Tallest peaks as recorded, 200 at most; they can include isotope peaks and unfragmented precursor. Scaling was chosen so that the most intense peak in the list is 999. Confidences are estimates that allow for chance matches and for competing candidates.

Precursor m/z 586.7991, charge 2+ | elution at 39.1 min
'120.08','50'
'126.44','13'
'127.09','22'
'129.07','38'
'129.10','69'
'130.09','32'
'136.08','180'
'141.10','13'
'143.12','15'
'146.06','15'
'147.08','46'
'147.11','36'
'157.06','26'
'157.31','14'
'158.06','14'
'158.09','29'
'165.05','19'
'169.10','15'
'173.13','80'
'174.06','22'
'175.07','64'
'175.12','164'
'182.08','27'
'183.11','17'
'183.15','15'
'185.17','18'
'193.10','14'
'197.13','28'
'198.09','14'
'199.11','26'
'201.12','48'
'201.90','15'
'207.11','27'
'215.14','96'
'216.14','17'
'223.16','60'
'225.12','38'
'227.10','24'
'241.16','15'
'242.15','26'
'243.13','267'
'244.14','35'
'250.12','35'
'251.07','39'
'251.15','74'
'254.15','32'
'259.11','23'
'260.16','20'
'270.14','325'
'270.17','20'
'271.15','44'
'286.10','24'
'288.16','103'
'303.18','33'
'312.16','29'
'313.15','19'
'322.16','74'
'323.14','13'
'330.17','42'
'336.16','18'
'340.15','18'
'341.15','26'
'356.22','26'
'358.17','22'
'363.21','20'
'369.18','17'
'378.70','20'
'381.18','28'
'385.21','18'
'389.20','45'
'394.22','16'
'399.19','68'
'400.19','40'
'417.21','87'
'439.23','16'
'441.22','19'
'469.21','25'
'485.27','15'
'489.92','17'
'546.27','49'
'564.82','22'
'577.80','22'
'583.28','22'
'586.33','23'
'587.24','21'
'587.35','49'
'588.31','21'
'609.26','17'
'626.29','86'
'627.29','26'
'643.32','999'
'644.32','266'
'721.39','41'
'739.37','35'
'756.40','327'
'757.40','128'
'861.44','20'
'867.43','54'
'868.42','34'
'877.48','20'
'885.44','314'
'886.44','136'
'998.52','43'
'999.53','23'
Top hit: SSIELPENQR (prob. 99%)
PTMs: none
Calculated monoisotopic mass: 1171.5833 Da
Precursor error: +0.3 ppm
Intensity explained: 71%
Cleavages seen: 7 of 9
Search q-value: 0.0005
Protein match: Periplasmic beta-glucosidase (GCM10007049_18420, A0A918UPE1)
Location: 521-530
Species: Echinicola pacifica
Measured neutral mass: 1171.584 Da
Assignments: 147.08 (a2); 157.06 (b2-H2O); 158.09 (y1-NH3); 173.13 (int(SI-CO)); 175.07 (b2); 175.12 (y1); 183.11 (int(SI-H2O)); 199.11 (int(PE-CO)); 201.12 (int(SI)); 215.14 (int(IE-CO)); 216.14 (int(IE-CO)+i); 225.12 (int(IE-H2O)); 227.10 (int(PE)); 243.13 (int(IE)); 244.14 (int(IE)+i); 260.16 (a3); 270.14 (b3-H2O); 271.15 (b3-H2O+i); 288.16 (b3); 303.18 (y2); 312.16 (int(SIE-H2O)); 313.15 (y5-H2O^2); 322.16 (y5^2); 330.17 (int(SIE)); 341.15 (int(PEN)); 356.22 (int(IEL)); 378.70 (y6^2); 399.19 (b4-H2O); 400.19 (y3-NH3); 469.21 (int(PENQ)); 546.27 (y4); 626.29 (y5-NH3); 643.32 (y5); 644.32 (y5+i); 739.37 (y6-NH3); 756.40 (y6); 757.40 (y6+i); 867.43 (y7-H2O); 885.44 (y7); 886.44 (y7+i); 998.52 (y8); 999.53 (y8+i)

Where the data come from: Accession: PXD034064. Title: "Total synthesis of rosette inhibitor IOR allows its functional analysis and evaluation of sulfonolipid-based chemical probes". Proteins were digested with trypsin.